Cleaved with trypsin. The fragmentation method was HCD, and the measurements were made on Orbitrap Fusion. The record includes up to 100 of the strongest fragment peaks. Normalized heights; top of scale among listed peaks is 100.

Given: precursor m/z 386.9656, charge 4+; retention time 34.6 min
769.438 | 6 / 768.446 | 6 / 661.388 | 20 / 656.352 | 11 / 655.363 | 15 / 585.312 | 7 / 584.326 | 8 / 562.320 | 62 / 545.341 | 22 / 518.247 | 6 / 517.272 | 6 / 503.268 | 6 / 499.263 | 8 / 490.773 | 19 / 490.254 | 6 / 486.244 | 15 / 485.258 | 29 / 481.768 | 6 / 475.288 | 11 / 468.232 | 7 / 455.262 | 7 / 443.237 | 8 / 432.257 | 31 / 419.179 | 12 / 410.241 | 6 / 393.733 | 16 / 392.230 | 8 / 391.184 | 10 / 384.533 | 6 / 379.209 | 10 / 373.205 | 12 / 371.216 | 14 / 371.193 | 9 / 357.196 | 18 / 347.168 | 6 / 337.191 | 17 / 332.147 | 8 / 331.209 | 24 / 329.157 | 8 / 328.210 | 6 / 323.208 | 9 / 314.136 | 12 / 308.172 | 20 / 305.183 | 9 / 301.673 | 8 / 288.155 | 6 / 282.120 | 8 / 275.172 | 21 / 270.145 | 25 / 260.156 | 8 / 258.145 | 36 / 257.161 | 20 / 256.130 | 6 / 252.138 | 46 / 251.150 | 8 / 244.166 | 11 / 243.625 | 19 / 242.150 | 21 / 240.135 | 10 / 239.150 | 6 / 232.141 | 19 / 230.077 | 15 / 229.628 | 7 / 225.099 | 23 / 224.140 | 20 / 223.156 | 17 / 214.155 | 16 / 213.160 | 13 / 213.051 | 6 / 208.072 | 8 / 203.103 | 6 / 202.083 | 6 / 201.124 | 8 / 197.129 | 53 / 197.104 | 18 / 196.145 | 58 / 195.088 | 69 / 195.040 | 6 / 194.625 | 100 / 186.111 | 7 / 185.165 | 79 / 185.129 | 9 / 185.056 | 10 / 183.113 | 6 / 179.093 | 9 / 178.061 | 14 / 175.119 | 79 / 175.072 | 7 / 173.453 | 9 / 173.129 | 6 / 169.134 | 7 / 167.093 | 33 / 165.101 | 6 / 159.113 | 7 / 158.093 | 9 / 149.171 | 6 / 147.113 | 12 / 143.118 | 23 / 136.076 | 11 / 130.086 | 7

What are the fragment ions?
y1 = 175.119 | y3++ = 194.625 | y3+++ = 130.086 | y4 = 503.268 | y4++ = 252.138 | y5++ = 301.673 | y6++ = 337.191 | y7++ = 393.733 | y9++ = 490.773 | y10+++ = 373.205 | b2 = 242.150 | y1-NH3 = 158.093 | y3-NH3 = 371.216 | y3-NH3++ = 186.111 | y4-H2O = 485.258 | y4-NH3 = 486.244 | y4-NH3++ = 243.625 | y5-NH3 = 585.312 | y6-NH3 = 656.352 | y7-NH3 = 769.438 | b2-H2O = 224.140 | b3-H2O = 323.208 | b4-H2O = 410.241 | b7-H2O++ = 371.193 | a2 = 214.155 | internal SHG = 282.120 | internal GHI = 308.172 | internal N(deam)GR = 329.157 | internal HGH = 332.147 | internal GHIA = 379.209 | internal SHGH = 419.179

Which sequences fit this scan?
QIVSHGHIAVN(deam)GRR, near certain

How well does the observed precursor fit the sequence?
m/z (calc) = 386.9656; error = +0.1 ppm.

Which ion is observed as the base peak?
Ion y3++ is the peak at m/z 194.625: the last 3 residues (GRR), charge 2+.

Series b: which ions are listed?
b2.